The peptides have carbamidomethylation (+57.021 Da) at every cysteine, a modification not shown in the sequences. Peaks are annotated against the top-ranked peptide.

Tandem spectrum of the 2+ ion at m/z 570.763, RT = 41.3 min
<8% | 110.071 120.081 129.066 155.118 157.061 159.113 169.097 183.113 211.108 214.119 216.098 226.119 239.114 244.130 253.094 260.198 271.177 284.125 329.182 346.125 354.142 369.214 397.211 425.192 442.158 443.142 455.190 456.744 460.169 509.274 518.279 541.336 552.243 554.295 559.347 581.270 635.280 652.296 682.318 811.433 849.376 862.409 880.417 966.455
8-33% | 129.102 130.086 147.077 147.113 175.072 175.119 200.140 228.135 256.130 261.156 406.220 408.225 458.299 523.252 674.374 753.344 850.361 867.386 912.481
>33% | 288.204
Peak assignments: 147.113 = y1 +K | 261.156 = y2 +N | 408.225 = y3 +F | 523.252 = y4 +D | 652.296 = y5 +E | 753.344 = y6 +T | 867.386 = y7 +N | 966.455 = y8 +V | 175.072 = b2 +SS | 129.102 = y1-H2O | 130.086 = y1-NH3 | 244.130 = y2-NH3 | 849.376 = y7-H2O | 850.361 = y7-NH3 | 425.192 = y7-H2O^2 | 157.061 = b2-H2O | 256.130 = b3-H2O | 147.077 = a2 | 346.125 = internal TED | 460.169 = internal NTED | 120.081 = imm(F)
Best match: SSVNTEDFNK, firm
Formula: C47H73N13O20; Calculated mass: 1139.5095 Da; Intensity explained: 35%; Bond coverage: 8 of 9; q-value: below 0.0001; Protein's organism: Fusobacterium nucleatum; Neutral mass: 1139.511 Da
Apparently also in the isolation window: NLTHDTPTIK [z=2] - 228.135 = b2 | 260.198 = y2 | 329.182 = b3 | 458.299 = y4 | 559.347 = y5 | 581.270 = b5 | 674.374 = y6 | 682.318 = b6 | 811.433 = y7 | 880.417 = b8 | 912.481 = y8

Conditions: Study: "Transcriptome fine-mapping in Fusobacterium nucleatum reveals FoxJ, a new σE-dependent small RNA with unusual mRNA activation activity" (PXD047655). Sample origin: Fusobacterium nucleatum subsp. nucleatum ATCC 23726. Sample conditions: strain: ATCC 23726; material: cells; genome: NZ_CP028109.1. Digestion: trypsin. Setup: Orbitrap Fusion, HCD.